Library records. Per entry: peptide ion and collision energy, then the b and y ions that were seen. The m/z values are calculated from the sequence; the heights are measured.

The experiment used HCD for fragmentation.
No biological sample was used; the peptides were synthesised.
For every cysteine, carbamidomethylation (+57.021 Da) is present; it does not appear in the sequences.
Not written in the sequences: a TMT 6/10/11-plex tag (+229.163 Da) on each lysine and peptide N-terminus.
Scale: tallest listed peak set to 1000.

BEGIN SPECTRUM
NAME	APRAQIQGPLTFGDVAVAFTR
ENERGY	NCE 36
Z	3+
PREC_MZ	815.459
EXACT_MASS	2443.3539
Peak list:
mz:175.119; RelativeIntensity:320; ion:y1 | mz:276.167; RelativeIntensity:60; ion:y2 | mz:277.684; RelativeIntensity:80; ion:b3 2+ | mz:301.207; RelativeIntensity:240; ion:b1 | mz:313.203; RelativeIntensity:50; ion:b4 2+ |
mz:377.232; RelativeIntensity:110; ion:b5 2+ | mz:423.235; RelativeIntensity:70; ion:y3 | mz:433.774; RelativeIntensity:70; ion:b6 2+ | mz:494.272; RelativeIntensity:170; ion:y4 | mz:497.803; RelativeIntensity:330; ion:b7 2+ |
mz:526.314; RelativeIntensity:380; ion:b8 2+ | mz:554.361; RelativeIntensity:20; ion:b3 | mz:574.841; RelativeIntensity:300; ion:b9 2+ | mz:593.341; RelativeIntensity:150; ion:y5 | mz:625.398; RelativeIntensity:30; ion:b4 |
mz:631.383; RelativeIntensity:480; ion:b10 2+ | mz:664.378; RelativeIntensity:330; ion:y6 | mz:681.906; RelativeIntensity:500; ion:b11 2+ | mz:697.377; RelativeIntensity:30; ion:y13 2+ | mz:753.457; RelativeIntensity:60; ion:b5 |
mz:755.441; RelativeIntensity:140; ion:b12 2+ | mz:763.446; RelativeIntensity:720; ion:y7 | mz:783.951; RelativeIntensity:130; ion:b13 2+ | mz:841.465; RelativeIntensity:1000; ion:b14 2+ | mz:866.541; RelativeIntensity:90; ion:b6 |
mz:878.473; RelativeIntensity:180; ion:y8 | mz:890.999; RelativeIntensity:210; ion:b15 2+ | mz:926.518; RelativeIntensity:340; ion:b16 2+ | mz:935.495; RelativeIntensity:650; ion:y9 | mz:976.052; RelativeIntensity:110; ion:b17 2+ |
mz:994.600; RelativeIntensity:160; ion:b7 | mz:1011.570; RelativeIntensity:80; ion:b18 2+ | mz:1051.621; RelativeIntensity:230; ion:b8 | mz:1072.584; RelativeIntensity:180; ion:y20 2+ | mz:1082.563; RelativeIntensity:580; ion:y10 |
mz:1085.104; RelativeIntensity:10; ion:b19 2+ | mz:1135.628; RelativeIntensity:70; ion:b20 2+ | mz:1183.611; RelativeIntensity:490; ion:y11 | mz:1261.758; RelativeIntensity:60; ion:b10 | mz:1296.695; RelativeIntensity:120; ion:y12 |
mz:1362.806; RelativeIntensity:30; ion:b11 | mz:1393.747; RelativeIntensity:130; ion:y13 | mz:1450.769; RelativeIntensity:210; ion:y14 | mz:1578.828; RelativeIntensity:50; ion:y15 | mz:1681.922; RelativeIntensity:20; ion:b14 |
mz:1691.911; RelativeIntensity:20; ion:y16 | mz:1891.007; RelativeIntensity:10; ion:y18
END SPECTRUM

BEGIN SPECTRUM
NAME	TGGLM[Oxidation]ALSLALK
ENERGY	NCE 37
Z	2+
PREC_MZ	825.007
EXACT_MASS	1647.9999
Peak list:
mz:331.218; RelativeIntensity:333; ion:b1 | mz:376.276; RelativeIntensity:1000; ion:y1 | mz:388.239; RelativeIntensity:159; ion:b2 | mz:445.261; RelativeIntensity:349; ion:b3 | mz:489.360; RelativeIntensity:556; ion:y2 |
mz:558.345; RelativeIntensity:460; ion:b4 | mz:560.397; RelativeIntensity:587; ion:y3 | mz:673.481; RelativeIntensity:317; ion:y4 | mz:705.380; RelativeIntensity:143; ion:b5 | mz:760.513; RelativeIntensity:571; ion:y5 |
mz:776.417; RelativeIntensity:159; ion:b6 | mz:873.597; RelativeIntensity:270; ion:y6 | mz:889.501; RelativeIntensity:127; ion:b7 | mz:944.634; RelativeIntensity:270; ion:y7 | mz:976.534; RelativeIntensity:95; ion:b8 |
mz:1089.618; RelativeIntensity:63; ion:b9 | mz:1091.670; RelativeIntensity:32; ion:y8 | mz:1160.655; RelativeIntensity:95; ion:b10 | mz:1273.739; RelativeIntensity:48; ion:b11 | mz:1318.797; RelativeIntensity:32; ion:y11
END SPECTRUM

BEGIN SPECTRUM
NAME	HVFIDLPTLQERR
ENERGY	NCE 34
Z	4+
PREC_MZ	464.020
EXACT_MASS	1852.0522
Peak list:
mz:166.114; RelativeIntensity:40; ion:y2 2+ | mz:175.119; RelativeIntensity:140; ion:y1 | mz:184.118; RelativeIntensity:80; ion:b1 2+ | mz:233.652; RelativeIntensity:100; ion:b2 2+ | mz:300.507; RelativeIntensity:80; ion:y7 3+ |
mz:307.187; RelativeIntensity:160; ion:b3 2+ | mz:331.220; RelativeIntensity:140; ion:y2 | mz:351.206; RelativeIntensity:30; ion:y5 2+ | mz:363.729; RelativeIntensity:30; ion:b4 2+ | mz:367.229; RelativeIntensity:890; ion:b1 |
mz:401.730; RelativeIntensity:90; ion:y6 2+ | mz:421.242; RelativeIntensity:250; ion:b5 2+ | mz:450.257; RelativeIntensity:990; ion:y7 2+ | mz:460.263; RelativeIntensity:10; ion:y3 | mz:466.298; RelativeIntensity:780; ion:b2 |
mz:506.799; RelativeIntensity:1000; ion:y8 2+ | mz:564.312; RelativeIntensity:750; ion:y9 2+ | mz:588.321; RelativeIntensity:20; ion:y4 | mz:613.366; RelativeIntensity:290; ion:b3 | mz:620.854; RelativeIntensity:360; ion:y10 2+ |
mz:694.388; RelativeIntensity:150; ion:y11 2+ | mz:726.450; RelativeIntensity:10; ion:b4 | mz:802.453; RelativeIntensity:10; ion:y6 | mz:841.477; RelativeIntensity:80; ion:b5 | mz:899.506; RelativeIntensity:20; ion:y7
END SPECTRUM